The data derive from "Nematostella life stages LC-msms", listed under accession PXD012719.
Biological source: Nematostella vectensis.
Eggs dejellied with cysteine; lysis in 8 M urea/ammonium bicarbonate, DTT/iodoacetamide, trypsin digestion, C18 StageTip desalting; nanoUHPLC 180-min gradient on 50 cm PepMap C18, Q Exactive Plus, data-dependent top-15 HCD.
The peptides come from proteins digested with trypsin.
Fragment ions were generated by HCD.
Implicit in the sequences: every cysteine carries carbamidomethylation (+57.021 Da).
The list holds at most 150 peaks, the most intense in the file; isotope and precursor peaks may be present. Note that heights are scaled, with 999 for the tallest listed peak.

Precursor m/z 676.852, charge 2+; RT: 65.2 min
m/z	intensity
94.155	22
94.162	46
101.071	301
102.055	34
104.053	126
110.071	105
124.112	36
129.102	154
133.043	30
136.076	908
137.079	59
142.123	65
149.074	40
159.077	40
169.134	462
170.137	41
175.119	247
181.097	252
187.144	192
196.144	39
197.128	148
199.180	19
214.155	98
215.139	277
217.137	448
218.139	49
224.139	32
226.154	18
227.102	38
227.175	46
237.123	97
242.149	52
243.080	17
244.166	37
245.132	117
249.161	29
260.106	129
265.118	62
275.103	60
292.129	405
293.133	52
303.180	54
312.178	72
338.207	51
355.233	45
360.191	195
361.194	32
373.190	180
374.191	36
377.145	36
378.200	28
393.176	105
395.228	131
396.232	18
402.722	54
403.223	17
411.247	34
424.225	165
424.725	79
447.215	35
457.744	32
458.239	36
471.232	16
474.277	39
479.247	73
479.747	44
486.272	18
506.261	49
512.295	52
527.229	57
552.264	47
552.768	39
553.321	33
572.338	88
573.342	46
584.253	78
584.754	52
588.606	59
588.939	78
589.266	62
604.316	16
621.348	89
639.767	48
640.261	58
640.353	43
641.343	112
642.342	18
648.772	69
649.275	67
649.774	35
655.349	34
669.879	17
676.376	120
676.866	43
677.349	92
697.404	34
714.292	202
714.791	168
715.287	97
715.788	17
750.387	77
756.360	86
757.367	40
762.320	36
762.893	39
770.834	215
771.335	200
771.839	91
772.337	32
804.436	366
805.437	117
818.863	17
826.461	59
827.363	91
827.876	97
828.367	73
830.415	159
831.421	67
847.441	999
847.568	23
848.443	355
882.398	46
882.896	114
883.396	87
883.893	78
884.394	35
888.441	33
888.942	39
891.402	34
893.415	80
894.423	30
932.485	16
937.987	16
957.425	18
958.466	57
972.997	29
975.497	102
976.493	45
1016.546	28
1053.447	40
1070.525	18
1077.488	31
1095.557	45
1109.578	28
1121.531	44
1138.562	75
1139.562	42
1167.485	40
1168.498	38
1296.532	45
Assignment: ITYQPEFK[+43.0058]QR, probability 0.90
Formula: C61H93N17O18 | Monoisotopic mass: 1351.6884 Da | Share of listed intensity explained: 37% | Backbone bonds with an ion: 8 of 9 | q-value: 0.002 | Protein: Vitellogenin (NEMVEDRAFT_v1g205229, A7S177) | Protein positions: 527-536 | Species: Nematostella vectensis | Measured neutral mass: 1351.689 Da
Assignments:
- y6, 847.44
- Imm-Y, 136.08
- y6 isotope, 848.44
- Imm-Q, 101.07
- b2, 215.14
- y1, 175.12
- b3-H2O, 360.19
- a2, 187.14
- y6++, 424.23
- y6-NH3, 830.42
- b2-H2O, 197.13
- internal-TYQ, 393.18
- y7, 975.50
- y4, 621.35
- y6++ isotope, 424.73
- y5, 750.39
- y8, 1138.56
- y7-H2O++, 479.25
- y6-NH3 isotope, 831.42
- Imm-Y isotope, 137.08
- y7-NH3, 958.47
- y2, 303.18
- b4, 506.26
- y7 isotope, 976.49
- y8-NH3, 1121.53
- y7-H2O++ isotope, 479.75
- y8 isotope, 1139.56
- y3, 474.28
- Imm-E, 102.06
- b3-H2O isotope, 361.19
- b3, 378.20
- y4-NH3, 604.32